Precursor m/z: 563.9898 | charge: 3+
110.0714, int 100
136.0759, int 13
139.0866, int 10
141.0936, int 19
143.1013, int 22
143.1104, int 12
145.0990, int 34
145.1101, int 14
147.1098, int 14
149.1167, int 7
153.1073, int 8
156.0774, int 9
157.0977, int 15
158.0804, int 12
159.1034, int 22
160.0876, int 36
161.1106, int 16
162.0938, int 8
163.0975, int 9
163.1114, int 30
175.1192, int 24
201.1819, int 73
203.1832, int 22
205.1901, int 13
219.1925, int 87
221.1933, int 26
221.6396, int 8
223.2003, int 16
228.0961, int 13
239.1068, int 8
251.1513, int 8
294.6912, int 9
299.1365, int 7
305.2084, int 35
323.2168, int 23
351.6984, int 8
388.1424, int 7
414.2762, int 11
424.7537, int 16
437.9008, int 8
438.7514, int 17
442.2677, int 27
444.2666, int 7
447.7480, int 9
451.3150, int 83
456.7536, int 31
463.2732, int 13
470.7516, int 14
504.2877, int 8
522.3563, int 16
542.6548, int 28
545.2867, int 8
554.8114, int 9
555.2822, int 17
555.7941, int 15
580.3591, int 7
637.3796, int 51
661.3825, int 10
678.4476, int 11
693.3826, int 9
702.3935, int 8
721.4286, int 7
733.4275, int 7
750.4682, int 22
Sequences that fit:
1) (+304.21)-HLM(+15.99)THLGEK(+304.21)	0.99
Calculated mass: 1688.9493 Da | Precursor error: -1.0 ppm | Share of listed intensity explained: 31% | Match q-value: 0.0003 | Protein: Myosin-2 essential light chain (C7M84_005324, A0A3R7PSX2) | Protein positions: 38-46 | Taxon: Penaeus vannamei | Measured neutral mass: 1688.948 Da
Explained peaks: 110.0714 imm(H), 221.6396 b1²⁺, 351.6984 b3²⁺, 414.2762 a1, 442.2677 b1, 444.2666 y5²⁺, 451.3150 y1, 470.7516 b5²⁺, 542.6548 parent-CH4SO³⁺, 555.7941 b7²⁺, 580.3591 y2, 637.3796 y3, 702.3935 b3, 733.4275 y4-NH3, 750.4682 y4

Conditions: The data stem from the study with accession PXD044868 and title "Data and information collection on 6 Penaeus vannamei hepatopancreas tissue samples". The sample was obtained from Penaeus vannamei. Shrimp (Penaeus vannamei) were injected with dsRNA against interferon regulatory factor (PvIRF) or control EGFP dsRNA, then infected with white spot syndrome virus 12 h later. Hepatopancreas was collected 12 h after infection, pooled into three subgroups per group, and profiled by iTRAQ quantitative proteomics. Sample details: material: hepatopancreas; treatment: white spot syndrome virus infection; time: 12 h post infection. Proteins were subjected to digestion with trypsin. MS used: Q Exactive HF.